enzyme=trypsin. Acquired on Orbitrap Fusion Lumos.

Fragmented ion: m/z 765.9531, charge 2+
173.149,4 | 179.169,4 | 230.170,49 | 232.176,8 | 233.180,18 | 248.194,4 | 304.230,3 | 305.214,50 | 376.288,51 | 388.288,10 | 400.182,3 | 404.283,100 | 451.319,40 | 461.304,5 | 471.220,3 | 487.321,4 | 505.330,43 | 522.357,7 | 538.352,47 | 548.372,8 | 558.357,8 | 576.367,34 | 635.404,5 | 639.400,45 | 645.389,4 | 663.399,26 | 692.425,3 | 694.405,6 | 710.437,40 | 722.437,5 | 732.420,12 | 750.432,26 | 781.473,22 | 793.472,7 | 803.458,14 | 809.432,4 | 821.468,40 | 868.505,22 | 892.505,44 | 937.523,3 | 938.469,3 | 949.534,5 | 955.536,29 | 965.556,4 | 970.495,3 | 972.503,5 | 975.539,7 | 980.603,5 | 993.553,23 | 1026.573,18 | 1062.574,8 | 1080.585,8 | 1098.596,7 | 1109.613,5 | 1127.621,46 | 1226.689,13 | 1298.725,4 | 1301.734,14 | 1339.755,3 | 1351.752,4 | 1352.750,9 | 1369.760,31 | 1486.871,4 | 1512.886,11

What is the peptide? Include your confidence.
{"[+304.2071]-VTASSAATSK[+304.2071]": "confident, 99%"}

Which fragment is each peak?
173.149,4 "none" | 179.169,4 "none" | 230.170,49 "none" | 232.176,8 "none" | 233.180,18 "none" | 248.194,4 "none" | 304.230,3 "none" | 305.214,50 "cleaved tag" | 376.288,51 "a1" | 388.288,10 "none" | 400.182,3 "none" | 404.283,100 "b1" | 451.319,40 "y1" | 461.304,5 "none" | 471.220,3 "none" | 487.321,4 "b2-H2O" | 505.330,43 "b2" | 522.357,7 "none" | 538.352,47 "y2" | 548.372,8 "a3" | 558.357,8 "b3-H2O" | 576.367,34 "b3" | 635.404,5 "a4" | 639.400,45 "y3" | 645.389,4 "b4-H2O" | 663.399,26 "b4" | 692.425,3 "y4-H2O" | 694.405,6 "none" | 710.437,40 "y4" | 722.437,5 "a5" | 732.420,12 "b5-H2O" | 750.432,26 "b5" | 781.473,22 "y5" | 793.472,7 "a6" | 803.458,14 "b6-H2O" | 809.432,4 "none" | 821.468,40 "b6" | 868.505,22 "y6" | 892.505,44 "b7" | 937.523,3 "y7-H2O" | 938.469,3 "none" | 949.534,5 "none" | 955.536,29 "y7" | 965.556,4 "a8" | 970.495,3 "none" | 972.503,5 "none" | 975.539,7 "b8-H2O" | 980.603,5 "none" | 993.553,23 "b8" | 1026.573,18 "y8" | 1062.574,8 "b9-H2O" | 1080.585,8 "b9" | 1098.596,7 "none" | 1109.613,5 "y9-H2O" | 1127.621,46 "y9" | 1226.689,13 "none" | 1298.725,4 "none" | 1301.734,14 "none" | 1339.755,3 "none" | 1351.752,4 "none" | 1352.750,9 "none" | 1369.760,31 "none" | 1486.871,4 "none" | 1512.886,11 "none"

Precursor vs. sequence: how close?
The error is +0.4 ppm, given a calculated m/z of 765.9528.